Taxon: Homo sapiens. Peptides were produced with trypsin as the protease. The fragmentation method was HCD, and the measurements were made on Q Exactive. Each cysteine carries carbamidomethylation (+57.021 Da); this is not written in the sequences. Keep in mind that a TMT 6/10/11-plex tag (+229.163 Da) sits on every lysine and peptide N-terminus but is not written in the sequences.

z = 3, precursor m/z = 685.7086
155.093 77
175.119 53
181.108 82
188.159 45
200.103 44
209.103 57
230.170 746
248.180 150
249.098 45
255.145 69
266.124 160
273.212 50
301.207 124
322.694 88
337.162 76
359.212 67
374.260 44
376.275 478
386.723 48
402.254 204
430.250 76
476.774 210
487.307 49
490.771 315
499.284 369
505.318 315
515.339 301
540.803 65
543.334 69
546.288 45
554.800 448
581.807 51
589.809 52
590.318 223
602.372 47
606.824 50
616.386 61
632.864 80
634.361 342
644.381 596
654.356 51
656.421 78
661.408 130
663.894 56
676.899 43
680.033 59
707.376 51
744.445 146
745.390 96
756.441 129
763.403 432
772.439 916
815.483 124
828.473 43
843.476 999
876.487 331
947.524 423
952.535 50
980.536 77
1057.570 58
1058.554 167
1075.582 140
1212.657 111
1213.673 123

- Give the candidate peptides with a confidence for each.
  ATLEQAHQALEEEK
Confidence: confident, 99%

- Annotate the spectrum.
  y1 (376.275); y2 (505.318); y3 (634.361); y4 (763.403); y5 (876.487); y6 (947.524); y7 (1075.582); y8(2+) (606.824); b1 (301.207); b2 (402.254); b3 (515.339); b4 (644.381); b5 (772.439); b6 (843.476); b7 (980.536); b7(2+) (490.771); b8(2+) (554.800); b9(2+) (590.318); y2-H2O (487.307); y4-H2O (745.390); y7-H2O (1057.570); y7-NH3 (1058.554); b8-NH3(2+) (546.288); b9-NH3(2+) (581.807); a1 (273.212); a2 (374.260); a4 (616.386); a5 (744.445); a6 (815.483); a7 (952.535); precursor-NH3(3+) (680.033); int(AH-CO) (181.108); int(QA) (200.103); int(AH) (209.103); int(HQ) (266.124); int(QAH) (337.162); tag ion (230.170)

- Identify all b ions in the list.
  b1, b2, b3, b4, b5, b6, b7, b8 and b9.

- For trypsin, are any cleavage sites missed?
  No missed cleavages.

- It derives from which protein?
  Guanylate cyclase soluble subunit alpha-1 (GUCY1A1, Q02108), residues 434 to 447.